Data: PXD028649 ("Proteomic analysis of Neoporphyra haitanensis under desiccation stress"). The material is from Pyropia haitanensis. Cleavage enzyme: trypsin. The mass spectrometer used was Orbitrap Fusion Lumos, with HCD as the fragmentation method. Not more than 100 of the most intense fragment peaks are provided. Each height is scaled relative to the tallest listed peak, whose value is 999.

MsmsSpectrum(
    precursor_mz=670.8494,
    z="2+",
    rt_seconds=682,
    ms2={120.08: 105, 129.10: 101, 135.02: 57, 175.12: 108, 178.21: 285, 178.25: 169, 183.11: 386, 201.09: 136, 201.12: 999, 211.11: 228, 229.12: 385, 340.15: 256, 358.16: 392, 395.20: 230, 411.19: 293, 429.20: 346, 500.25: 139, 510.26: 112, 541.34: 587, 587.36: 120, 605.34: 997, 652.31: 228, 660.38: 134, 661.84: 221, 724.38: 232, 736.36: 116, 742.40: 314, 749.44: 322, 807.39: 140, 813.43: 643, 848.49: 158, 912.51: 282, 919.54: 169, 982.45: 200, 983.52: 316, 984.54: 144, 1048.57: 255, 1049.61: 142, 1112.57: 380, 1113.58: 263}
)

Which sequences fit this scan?
EVEAVAHPIM[Oxidation]TK - very strong

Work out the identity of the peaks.
- 129.10: y1-H2O
- 201.09: int. EA
- 201.12: a2
- 211.11: b2-H2O
- 229.12: b2
- 340.15: b3-H2O
- 358.16: b3
- 395.20: y3
- 411.19: b4-H2O
- 429.20: b4
- 510.26: b5-H2O
- 541.34: y5-CH4SO
- 605.34: y5
- 661.84: parent-H2O++
- 724.38: y6-H2O
- 736.36: b7
- 742.40: y6
- 813.43: y7
- 912.51: y8
- 919.54: y9-CH4SO
- 983.52: y9
- 1112.57: y10

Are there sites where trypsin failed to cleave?
None.